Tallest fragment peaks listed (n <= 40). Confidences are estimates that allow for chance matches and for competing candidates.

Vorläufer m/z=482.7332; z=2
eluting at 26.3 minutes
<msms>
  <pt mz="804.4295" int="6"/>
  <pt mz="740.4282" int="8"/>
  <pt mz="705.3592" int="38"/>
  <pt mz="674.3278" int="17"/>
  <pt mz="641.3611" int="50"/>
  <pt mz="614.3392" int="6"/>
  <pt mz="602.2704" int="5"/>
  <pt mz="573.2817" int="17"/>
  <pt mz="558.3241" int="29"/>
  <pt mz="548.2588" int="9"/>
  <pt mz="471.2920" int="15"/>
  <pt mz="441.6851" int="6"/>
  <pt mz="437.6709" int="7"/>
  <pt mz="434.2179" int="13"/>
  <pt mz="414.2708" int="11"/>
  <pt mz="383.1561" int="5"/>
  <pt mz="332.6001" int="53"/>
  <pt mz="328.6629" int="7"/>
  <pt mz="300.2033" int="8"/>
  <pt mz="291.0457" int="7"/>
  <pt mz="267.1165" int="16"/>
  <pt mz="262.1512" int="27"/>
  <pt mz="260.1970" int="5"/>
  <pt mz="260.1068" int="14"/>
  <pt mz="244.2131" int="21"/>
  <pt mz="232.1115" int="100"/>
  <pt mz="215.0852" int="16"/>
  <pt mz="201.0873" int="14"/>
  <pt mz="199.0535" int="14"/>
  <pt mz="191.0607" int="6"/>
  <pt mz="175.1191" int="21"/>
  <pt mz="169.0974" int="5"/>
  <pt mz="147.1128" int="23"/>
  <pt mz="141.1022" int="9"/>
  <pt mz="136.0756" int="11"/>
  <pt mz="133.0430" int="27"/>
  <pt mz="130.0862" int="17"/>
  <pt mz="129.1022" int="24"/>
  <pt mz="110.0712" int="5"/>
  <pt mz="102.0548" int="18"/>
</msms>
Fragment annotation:
y1+ +K 147.1128
y2+ +L 260.1970
y4+ +PG 414.2708
y5+ +G 471.2920
y6+ +S 558.3241
y7+ +M(+15.99) 705.3592
y8+ +V 804.4295
b2+ +C(+57.02)V 260.1068
y1-H2O+ 129.1022
y1-NH3+ 130.0862
y7-CH4SO+ 641.3611
y8-CH4SO+ 740.4282
a1+ 133.0430
a2+ 232.1115
Candidate peptides:
- C(+57.02)VM(+15.99)SGPGLK - very strong
Modified residues: carbamidomethylation on C1 and oxidation on M3
Molecular formula: C39H69N11O13S2
Mass error: +0.1 ppm
Intensity explained: 52%
Bonds covered: 7 of 8
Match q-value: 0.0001
Measured neutral mass: 963.452 Da
Order not fixed by the main ion series: P6-G7

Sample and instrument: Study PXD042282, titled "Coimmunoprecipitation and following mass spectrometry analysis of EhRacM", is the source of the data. Organism(s): Entamoeba histolytica HM-1:IMSS. Experimental condition: strain: HM-1:IMSS; material: trophozoites; genotype: empty vector (pEhEx-HA mock); treatment: DSP crosslinking; medium: BIS medium; extract: anti-HA co-immunoprecipitation eluate. Digestion protease: trypsin. Mass spectrometer used: Orbitrap Fusion Lumos.